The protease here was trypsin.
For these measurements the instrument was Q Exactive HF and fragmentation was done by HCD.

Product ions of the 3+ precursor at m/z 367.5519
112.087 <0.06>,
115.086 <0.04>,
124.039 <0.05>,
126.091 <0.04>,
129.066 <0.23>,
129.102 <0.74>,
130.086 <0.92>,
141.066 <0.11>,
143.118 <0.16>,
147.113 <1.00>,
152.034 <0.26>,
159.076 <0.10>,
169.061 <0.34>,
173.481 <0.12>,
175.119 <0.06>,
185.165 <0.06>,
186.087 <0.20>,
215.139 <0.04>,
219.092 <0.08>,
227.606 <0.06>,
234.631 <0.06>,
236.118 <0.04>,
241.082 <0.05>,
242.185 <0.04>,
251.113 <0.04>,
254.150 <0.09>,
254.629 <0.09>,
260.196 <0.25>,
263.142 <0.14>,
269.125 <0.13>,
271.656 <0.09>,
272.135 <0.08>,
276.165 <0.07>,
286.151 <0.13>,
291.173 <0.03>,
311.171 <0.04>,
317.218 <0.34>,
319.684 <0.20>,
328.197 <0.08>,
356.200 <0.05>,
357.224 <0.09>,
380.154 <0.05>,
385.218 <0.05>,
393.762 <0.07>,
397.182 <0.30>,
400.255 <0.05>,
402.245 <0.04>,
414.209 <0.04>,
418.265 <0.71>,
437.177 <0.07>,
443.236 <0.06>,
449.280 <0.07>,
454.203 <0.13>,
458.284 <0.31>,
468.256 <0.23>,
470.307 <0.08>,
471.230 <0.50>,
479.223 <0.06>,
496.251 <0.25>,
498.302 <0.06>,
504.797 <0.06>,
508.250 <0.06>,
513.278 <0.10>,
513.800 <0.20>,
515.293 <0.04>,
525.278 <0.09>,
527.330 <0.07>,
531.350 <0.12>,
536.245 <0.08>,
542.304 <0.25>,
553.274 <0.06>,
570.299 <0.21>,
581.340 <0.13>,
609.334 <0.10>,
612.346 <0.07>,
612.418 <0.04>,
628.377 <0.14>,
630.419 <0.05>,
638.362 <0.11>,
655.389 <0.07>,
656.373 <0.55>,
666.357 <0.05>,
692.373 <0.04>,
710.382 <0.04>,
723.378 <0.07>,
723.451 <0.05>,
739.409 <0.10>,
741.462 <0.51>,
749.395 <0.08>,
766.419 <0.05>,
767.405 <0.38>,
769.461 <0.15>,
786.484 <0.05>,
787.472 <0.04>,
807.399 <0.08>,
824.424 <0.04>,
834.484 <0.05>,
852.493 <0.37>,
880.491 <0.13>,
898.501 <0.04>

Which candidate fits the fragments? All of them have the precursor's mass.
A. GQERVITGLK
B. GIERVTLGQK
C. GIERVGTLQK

The answer is A, GQERVITGLK. Count the b and y ions that match: 12 for A, 3 for B and 2 for C.

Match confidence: almost certain, 99%
Fragment matches: 147.113 y1, 130.086 y1-NH3, 129.102 y1-H2O, 418.265 y4, 471.230 b4, 767.405 b7-NH3, 169.061 b2-NH3, 317.218 y3, 458.284 y8^2, 260.196 y2, 542.304 a5, 570.299 b5, 513.800 y9-NH3^2, 186.087 b2, 454.203 b4-NH3, 286.151 internal ER, 531.350 y5, 141.066 internal TG-H2O, 513.278 internal QERV, 159.076 internal TG, 470.307 internal RVIT, 449.280 y8-H2O^2, 393.762 y7^2, 227.606 b4-NH3^2, 443.236 a4, 553.274 b5-NH3, 112.087 R-NH3 immonium, 498.302 internal ERVI, 385.218 internal ERV, 400.255 y4-H2O, 630.419 y6, 766.419 b7-H2O, 666.357 b6-NH3, 824.424 b8-NH3, 414.209 internal QER, 236.118 b4^2, 242.185 y2-H2O, 215.139 internal IT